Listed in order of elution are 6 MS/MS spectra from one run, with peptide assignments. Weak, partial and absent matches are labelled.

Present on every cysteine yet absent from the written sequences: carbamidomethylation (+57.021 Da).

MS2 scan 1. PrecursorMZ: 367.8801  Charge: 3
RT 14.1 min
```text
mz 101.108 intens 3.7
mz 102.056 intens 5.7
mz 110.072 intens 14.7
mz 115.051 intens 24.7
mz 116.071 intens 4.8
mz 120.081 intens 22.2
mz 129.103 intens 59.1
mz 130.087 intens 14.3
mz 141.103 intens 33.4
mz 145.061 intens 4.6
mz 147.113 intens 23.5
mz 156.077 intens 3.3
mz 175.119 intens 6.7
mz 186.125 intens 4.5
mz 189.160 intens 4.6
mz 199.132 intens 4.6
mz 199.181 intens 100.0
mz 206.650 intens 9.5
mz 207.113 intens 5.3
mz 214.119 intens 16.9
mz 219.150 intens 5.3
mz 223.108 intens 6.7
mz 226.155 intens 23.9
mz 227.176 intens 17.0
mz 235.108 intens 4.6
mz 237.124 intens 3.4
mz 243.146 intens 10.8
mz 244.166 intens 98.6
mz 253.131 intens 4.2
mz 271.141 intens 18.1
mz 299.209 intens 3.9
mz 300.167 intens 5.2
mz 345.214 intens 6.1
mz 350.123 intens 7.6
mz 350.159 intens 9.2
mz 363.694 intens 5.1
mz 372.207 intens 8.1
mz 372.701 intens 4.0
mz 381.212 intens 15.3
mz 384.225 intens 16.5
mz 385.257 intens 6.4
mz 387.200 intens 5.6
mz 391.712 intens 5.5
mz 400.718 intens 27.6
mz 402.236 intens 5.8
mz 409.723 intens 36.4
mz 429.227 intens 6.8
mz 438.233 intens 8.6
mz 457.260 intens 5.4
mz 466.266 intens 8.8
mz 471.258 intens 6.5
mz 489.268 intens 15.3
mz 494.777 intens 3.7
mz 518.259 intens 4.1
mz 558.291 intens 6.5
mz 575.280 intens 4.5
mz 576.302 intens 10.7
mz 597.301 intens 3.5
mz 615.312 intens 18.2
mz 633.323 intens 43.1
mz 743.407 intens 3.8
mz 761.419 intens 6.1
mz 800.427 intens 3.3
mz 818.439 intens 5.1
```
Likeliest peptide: IIK(+114.04)GSSGTPK [almost certain]
Fragment annotation:
```text
mz 101.108 intens 3.7 = immonium K
mz 102.056 intens 5.7 = n/a
mz 110.072 intens 14.7 = n/a
mz 115.051 intens 24.7 = n/a
mz 116.071 intens 4.8 = n/a
mz 120.081 intens 22.2 = n/a
mz 129.103 intens 59.1 = y1-H2O
mz 130.087 intens 14.3 = y1-NH3
mz 141.103 intens 33.4 = n/a
mz 145.061 intens 4.6 = GS internal
mz 147.113 intens 23.5 = y1
mz 156.077 intens 3.3 = n/a
mz 175.119 intens 6.7 = n/a
mz 186.125 intens 4.5 = n/a
mz 189.160 intens 4.6 = n/a
mz 199.132 intens 4.6 = n/a
mz 199.181 intens 100.0 = a2
mz 206.650 intens 9.5 = n/a
mz 207.113 intens 5.3 = n/a
mz 214.119 intens 16.9 = n/a
mz 219.150 intens 5.3 = n/a
mz 223.108 intens 6.7 = n/a
mz 226.155 intens 23.9 = b3-H2O 2+
mz 227.176 intens 17.0 = b2
mz 235.108 intens 4.6 = n/a
mz 237.124 intens 3.4 = n/a
mz 243.146 intens 10.8 = n/a
mz 244.166 intens 98.6 = y2
mz 253.131 intens 4.2 = n/a
mz 271.141 intens 18.1 = n/a
mz 299.209 intens 3.9 = n/a
mz 300.167 intens 5.2 = K(+114.04)G internal
mz 345.214 intens 6.1 = y3
mz 350.123 intens 7.6 = n/a
mz 350.159 intens 9.2 = n/a
mz 363.694 intens 5.1 = n/a
mz 372.207 intens 8.1 = n/a
mz 372.701 intens 4.0 = n/a
mz 381.212 intens 15.3 = n/a
mz 384.225 intens 16.5 = y4-H2O
mz 385.257 intens 6.4 = n/a
mz 387.200 intens 5.6 = K(+114.04)GS internal
mz 391.712 intens 5.5 = n/a
mz 400.718 intens 27.6 = n/a
mz 402.236 intens 5.8 = y4
mz 409.723 intens 36.4 = n/a
mz 429.227 intens 6.8 = y8-H2O 2+
mz 438.233 intens 8.6 = y8 2+
mz 457.260 intens 5.4 = n/a
mz 466.266 intens 8.8 = n/a
mz 471.258 intens 6.5 = y5-H2O
mz 489.268 intens 15.3 = y5
mz 494.777 intens 3.7 = y9 2+
mz 518.259 intens 4.1 = n/a
mz 558.291 intens 6.5 = y6-H2O
mz 575.280 intens 4.5 = n/a
mz 576.302 intens 10.7 = y6
mz 597.301 intens 3.5 = n/a
mz 615.312 intens 18.2 = y7-H2O
mz 633.323 intens 43.1 = y7
mz 743.407 intens 3.8 = n/a
mz 761.419 intens 6.1 = n/a
mz 800.427 intens 3.3 = n/a
mz 818.439 intens 5.1 = n/a
```

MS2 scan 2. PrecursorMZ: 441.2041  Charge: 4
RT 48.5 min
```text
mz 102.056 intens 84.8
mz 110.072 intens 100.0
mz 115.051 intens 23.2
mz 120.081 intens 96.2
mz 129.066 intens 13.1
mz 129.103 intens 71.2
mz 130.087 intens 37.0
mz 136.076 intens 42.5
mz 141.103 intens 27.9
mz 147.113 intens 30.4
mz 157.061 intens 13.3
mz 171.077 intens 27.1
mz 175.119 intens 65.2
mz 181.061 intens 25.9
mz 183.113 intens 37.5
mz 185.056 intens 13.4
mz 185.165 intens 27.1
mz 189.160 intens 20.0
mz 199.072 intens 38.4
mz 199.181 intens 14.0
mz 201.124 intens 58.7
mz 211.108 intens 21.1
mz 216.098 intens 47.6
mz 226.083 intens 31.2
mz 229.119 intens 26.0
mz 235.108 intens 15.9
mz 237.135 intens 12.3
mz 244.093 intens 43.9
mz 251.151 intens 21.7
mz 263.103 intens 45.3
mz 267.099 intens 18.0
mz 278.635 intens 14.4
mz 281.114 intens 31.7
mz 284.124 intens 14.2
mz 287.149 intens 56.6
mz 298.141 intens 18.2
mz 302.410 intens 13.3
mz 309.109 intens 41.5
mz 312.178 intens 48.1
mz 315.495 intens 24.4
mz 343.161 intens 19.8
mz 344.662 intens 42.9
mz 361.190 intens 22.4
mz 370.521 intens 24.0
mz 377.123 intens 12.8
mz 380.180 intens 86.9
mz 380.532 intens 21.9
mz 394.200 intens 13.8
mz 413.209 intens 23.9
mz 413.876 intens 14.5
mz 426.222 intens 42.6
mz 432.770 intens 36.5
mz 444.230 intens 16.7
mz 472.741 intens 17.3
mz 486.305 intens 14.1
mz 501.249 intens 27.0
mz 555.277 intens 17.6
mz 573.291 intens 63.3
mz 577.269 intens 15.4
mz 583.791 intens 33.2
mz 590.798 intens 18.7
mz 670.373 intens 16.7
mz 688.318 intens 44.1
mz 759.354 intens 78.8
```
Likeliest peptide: no peptide assigned

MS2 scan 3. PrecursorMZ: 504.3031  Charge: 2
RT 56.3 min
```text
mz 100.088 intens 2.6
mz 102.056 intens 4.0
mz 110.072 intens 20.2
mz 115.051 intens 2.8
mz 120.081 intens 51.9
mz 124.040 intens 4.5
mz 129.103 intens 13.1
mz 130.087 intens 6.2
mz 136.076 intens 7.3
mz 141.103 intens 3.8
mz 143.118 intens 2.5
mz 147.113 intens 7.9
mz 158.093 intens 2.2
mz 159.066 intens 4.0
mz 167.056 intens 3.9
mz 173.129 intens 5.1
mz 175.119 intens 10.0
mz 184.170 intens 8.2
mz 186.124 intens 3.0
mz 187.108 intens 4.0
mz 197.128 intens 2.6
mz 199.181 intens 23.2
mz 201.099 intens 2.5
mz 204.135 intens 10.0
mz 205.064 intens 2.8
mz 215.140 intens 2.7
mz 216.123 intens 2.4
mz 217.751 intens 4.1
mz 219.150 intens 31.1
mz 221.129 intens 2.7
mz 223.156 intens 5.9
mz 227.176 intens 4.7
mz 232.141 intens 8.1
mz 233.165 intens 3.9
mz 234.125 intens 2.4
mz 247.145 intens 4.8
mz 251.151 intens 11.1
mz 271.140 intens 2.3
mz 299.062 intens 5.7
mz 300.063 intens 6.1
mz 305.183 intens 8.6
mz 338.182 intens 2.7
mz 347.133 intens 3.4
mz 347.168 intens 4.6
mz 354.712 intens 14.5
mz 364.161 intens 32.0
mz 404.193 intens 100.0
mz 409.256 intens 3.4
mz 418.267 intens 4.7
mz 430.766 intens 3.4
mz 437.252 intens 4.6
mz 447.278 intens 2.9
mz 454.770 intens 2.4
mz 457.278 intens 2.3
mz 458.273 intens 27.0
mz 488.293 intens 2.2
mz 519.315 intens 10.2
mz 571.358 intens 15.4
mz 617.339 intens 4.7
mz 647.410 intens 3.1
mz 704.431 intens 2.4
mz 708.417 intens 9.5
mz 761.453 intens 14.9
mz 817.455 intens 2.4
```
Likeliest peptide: VSIHLPVSR [highly likely]
Fragment annotation:
```text
mz 100.088 intens 2.6 = n/a
mz 102.056 intens 4.0 = n/a
mz 110.072 intens 20.2 = immonium H
mz 115.051 intens 2.8 = n/a
mz 120.081 intens 51.9 = n/a
mz 124.040 intens 4.5 = n/a
mz 129.103 intens 13.1 = n/a
mz 130.087 intens 6.2 = n/a
mz 136.076 intens 7.3 = n/a
mz 141.103 intens 3.8 = n/a
mz 143.118 intens 2.5 = n/a
mz 147.113 intens 7.9 = n/a
mz 158.093 intens 2.2 = y1-NH3
mz 159.066 intens 4.0 = n/a
mz 167.056 intens 3.9 = n/a
mz 173.129 intens 5.1 = n/a
mz 175.119 intens 10.0 = y1
mz 184.170 intens 8.2 = n/a
mz 186.124 intens 3.0 = n/a
mz 187.108 intens 4.0 = b2
mz 197.128 intens 2.6 = n/a
mz 199.181 intens 23.2 = n/a
mz 201.099 intens 2.5 = n/a
mz 204.135 intens 10.0 = n/a
mz 205.064 intens 2.8 = n/a
mz 215.140 intens 2.7 = n/a
mz 216.123 intens 2.4 = n/a
mz 217.751 intens 4.1 = n/a
mz 219.150 intens 31.1 = n/a
mz 221.129 intens 2.7 = y4-NH3 2+
mz 223.156 intens 5.9 = n/a
mz 227.176 intens 4.7 = n/a
mz 232.141 intens 8.1 = n/a
mz 233.165 intens 3.9 = n/a
mz 234.125 intens 2.4 = n/a
mz 247.145 intens 4.8 = n/a
mz 251.151 intens 11.1 = n/a
mz 271.140 intens 2.3 = n/a
mz 299.062 intens 5.7 = n/a
mz 300.063 intens 6.1 = n/a
mz 305.183 intens 8.6 = n/a
mz 338.182 intens 2.7 = n/a
mz 347.133 intens 3.4 = n/a
mz 347.168 intens 4.6 = n/a
mz 354.712 intens 14.5 = y6 2+
mz 364.161 intens 32.0 = n/a
mz 404.193 intens 100.0 = n/a
mz 409.256 intens 3.4 = a4
mz 418.267 intens 4.7 = n/a
mz 430.766 intens 3.4 = n/a
mz 437.252 intens 4.6 = b4
mz 447.278 intens 2.9 = n/a
mz 454.770 intens 2.4 = y8 2+
mz 457.278 intens 2.3 = n/a
mz 458.273 intens 27.0 = y4
mz 488.293 intens 2.2 = n/a
mz 519.315 intens 10.2 = n/a
mz 571.358 intens 15.4 = y5
mz 617.339 intens 4.7 = n/a
mz 647.410 intens 3.1 = n/a
mz 704.431 intens 2.4 = n/a
mz 708.417 intens 9.5 = y6
mz 761.453 intens 14.9 = n/a
mz 817.455 intens 2.4 = n/a
```

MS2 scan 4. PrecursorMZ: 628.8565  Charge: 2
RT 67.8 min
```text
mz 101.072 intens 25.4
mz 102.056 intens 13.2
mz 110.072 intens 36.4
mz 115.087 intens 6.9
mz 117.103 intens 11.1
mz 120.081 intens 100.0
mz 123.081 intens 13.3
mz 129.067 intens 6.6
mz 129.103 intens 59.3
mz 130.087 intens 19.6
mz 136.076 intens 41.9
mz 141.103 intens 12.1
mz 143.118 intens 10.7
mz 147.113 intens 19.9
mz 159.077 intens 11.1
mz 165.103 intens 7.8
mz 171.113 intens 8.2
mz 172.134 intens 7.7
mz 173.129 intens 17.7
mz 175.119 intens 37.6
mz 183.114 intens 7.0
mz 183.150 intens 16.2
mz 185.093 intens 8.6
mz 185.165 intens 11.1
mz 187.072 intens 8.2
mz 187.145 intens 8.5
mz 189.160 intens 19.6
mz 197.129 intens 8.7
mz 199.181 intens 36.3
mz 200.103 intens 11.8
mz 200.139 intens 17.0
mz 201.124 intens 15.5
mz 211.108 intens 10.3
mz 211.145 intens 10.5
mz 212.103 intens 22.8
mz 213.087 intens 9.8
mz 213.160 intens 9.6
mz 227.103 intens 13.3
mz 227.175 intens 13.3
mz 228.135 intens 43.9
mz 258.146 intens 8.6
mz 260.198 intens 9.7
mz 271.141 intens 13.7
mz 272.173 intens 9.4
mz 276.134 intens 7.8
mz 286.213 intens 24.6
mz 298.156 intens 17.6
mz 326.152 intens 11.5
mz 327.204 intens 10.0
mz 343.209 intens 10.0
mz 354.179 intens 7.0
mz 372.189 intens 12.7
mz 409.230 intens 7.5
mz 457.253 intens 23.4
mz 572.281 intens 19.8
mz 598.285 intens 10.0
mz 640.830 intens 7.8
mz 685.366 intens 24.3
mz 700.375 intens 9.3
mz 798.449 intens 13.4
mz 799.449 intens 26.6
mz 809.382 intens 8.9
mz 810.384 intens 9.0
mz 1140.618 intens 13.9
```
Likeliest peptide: none found

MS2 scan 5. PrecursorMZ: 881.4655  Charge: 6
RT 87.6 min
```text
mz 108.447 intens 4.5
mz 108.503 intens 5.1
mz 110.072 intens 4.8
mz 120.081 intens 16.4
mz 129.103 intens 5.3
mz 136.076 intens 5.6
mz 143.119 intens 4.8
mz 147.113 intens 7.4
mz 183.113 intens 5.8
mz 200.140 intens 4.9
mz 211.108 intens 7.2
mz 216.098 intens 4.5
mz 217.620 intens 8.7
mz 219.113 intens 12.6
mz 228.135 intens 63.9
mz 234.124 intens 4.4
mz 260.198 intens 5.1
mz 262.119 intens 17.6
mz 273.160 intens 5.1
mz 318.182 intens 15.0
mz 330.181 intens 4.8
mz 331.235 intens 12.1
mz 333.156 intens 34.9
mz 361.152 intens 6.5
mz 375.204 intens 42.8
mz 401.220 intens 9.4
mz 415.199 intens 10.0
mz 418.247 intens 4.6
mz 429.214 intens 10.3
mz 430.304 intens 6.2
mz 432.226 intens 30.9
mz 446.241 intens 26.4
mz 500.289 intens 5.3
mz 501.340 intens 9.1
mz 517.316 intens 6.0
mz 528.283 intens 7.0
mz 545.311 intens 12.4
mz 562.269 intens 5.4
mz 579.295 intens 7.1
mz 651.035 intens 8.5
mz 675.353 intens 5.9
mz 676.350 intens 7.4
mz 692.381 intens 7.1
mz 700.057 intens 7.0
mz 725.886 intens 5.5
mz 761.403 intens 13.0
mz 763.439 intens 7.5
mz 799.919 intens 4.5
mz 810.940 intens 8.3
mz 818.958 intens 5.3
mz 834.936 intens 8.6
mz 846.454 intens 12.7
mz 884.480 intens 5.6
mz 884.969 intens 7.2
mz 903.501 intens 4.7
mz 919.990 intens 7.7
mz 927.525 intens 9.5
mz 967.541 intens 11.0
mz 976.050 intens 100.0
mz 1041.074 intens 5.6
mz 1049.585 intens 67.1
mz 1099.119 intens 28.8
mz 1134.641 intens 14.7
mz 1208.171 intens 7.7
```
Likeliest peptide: no reliable match

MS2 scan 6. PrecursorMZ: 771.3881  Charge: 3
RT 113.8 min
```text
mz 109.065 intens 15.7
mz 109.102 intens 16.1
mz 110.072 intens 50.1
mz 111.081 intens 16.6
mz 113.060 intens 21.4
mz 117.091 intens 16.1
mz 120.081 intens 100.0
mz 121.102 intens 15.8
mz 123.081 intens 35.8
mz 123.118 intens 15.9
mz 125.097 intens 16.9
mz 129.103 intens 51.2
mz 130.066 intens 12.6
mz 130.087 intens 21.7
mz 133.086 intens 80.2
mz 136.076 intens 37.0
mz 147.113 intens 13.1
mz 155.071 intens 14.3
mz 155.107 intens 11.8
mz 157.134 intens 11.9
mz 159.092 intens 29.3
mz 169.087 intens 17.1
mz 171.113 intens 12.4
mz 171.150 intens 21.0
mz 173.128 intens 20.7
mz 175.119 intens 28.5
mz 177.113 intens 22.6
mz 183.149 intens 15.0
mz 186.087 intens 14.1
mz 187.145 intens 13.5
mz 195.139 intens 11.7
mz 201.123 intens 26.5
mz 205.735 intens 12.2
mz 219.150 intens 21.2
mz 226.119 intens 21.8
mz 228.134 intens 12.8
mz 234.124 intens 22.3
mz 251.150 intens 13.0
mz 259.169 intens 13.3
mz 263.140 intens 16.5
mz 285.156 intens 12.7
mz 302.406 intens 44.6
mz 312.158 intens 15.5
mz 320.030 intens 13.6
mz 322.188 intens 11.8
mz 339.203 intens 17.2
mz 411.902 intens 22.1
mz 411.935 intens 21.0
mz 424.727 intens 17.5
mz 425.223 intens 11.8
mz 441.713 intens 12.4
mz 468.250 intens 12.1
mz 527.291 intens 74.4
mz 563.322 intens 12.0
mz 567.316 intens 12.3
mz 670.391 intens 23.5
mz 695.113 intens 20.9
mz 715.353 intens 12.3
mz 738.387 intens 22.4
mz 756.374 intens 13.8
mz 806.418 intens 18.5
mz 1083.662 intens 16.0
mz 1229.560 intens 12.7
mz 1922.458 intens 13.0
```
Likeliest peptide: unassigned

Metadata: Source organism: Homo sapiens. Experimental condition: strain: U2OS; material: cells; treatment: MG132 (proteasome inhibitor); dose: 10 µM; time: 4 h; medium: DMEM with 10% fetal bovine serum; extract: diGly (K-ε-GG) antibody enrichment; fraction: pool P1. Cleavage enzyme: trypsin. Tandem mass spectra were obtained on Q Exactive by means of HCD fragmentation.